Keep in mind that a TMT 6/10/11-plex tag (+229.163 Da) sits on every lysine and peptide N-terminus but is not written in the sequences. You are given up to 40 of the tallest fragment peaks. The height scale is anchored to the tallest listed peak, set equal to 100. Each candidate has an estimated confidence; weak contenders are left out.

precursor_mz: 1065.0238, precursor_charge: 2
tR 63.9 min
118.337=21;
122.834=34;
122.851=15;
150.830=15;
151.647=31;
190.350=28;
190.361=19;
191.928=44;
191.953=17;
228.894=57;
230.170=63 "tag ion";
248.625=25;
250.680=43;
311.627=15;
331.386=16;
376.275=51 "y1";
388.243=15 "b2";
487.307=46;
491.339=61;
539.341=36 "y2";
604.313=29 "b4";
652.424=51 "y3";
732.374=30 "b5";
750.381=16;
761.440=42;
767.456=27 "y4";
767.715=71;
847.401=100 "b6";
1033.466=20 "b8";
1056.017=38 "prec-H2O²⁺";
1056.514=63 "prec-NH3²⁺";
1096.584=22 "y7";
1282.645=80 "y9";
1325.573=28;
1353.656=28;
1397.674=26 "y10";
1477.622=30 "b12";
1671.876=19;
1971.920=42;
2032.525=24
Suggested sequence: SASEQN(deam)ADNSQDLYK - confident
PTMs: deamidation on N6; Molecular formula: C83[13C]8H143N21[15N]2O35; Calculated mass: 2128.0326 Da; Precursor error: +0.2 ppm; Intensity explained: 47%; Backbone bonds with an ion: 9 of 14; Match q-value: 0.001; From protein: Small ribosomal subunit protein bS20 (rpsT, A0A853J3Y5); Protein positions: 37-51; Neutral mass: 2128.033 Da; Order taken from the database: S1-A2, S3-E4, A7-D8, N9-Q11

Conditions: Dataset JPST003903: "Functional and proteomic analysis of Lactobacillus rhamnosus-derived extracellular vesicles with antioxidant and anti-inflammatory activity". Organism: Lacticaseibacillus rhamnosus. Recorded for this sample: strain: BS-Pro-8 (KCTC 15876BP); material: bacterial vesicles (extracellular vesicles and cell-derived vesicles, pooled); method: TMT 6-plex, nano-LC C18, Orbitrap Exploris 480; tmt channels: extracellular vesicles and cell-derived vesicles. Cleavage enzyme: trypsin. The technique used to fragment the peptides was HCD.